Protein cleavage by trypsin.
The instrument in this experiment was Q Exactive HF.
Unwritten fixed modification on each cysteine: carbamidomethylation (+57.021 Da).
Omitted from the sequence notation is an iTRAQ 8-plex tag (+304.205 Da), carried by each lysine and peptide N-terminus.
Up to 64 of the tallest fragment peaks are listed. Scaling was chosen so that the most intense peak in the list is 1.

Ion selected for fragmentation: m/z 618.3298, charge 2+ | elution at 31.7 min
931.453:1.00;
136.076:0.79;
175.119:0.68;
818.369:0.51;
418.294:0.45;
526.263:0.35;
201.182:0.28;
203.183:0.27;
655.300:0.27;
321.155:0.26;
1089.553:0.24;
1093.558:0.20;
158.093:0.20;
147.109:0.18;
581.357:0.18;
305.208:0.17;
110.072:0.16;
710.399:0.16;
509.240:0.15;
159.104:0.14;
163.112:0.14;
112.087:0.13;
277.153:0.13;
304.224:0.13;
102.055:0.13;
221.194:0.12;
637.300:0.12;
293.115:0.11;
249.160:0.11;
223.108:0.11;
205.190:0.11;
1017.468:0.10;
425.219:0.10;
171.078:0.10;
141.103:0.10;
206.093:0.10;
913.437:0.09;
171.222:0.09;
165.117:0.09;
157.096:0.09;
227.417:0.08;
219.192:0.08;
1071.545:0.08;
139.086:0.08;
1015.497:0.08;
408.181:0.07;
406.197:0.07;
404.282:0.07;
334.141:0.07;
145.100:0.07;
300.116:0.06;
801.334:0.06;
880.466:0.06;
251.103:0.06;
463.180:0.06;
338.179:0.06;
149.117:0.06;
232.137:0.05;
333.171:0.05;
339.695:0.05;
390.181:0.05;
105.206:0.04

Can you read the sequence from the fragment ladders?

The precursor ion (m/z 618.3298, charge 2+) has a neutral mass of 1234.645 Da.

y ions read from the C-terminal end; the starting point is water plus a proton (19.018):
y1 175.119: +156.101 = R
y2 338.179: +163.060 = Y
y3 425.219: +87.040 = S
y4 526.263: +101.044 = T
y5 655.300: +129.037 = E
y6 818.369: +163.069 = Y
Remaining mass between the last y ion and MH+: 417.28 = L/I with the terminal +304.21

b ladder as read from the N-terminus, with a proton (1.007) as the base:
b1 418.294: +417.287 = L/I with the terminal +304.21
b2 581.357: +163.063 = Y
b3 710.399: +129.042 = E

The matched sequence, LYETSYR, has a theoretical mass of 1234.650 Da. The masses do not tell L from I, so that choice is not read from the ladders.

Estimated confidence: 0.99
Ions assigned:
102.055 E immonium
112.087 R-NH3 immonium
136.076 Y immonium
158.093 y1-NH3
175.119 y1
223.108 int SY-CO
251.103 int SY
293.115 int YE
321.155 y2-NH3
338.179 y2
408.181 y3-NH3
418.294 b1
425.219 y3
509.240 y4-NH3
526.263 y4
581.357 b2
637.300 y5-H2O
655.300 y5
710.399 b3
801.334 y6-NH3
818.369 y6
880.466 b5-H2O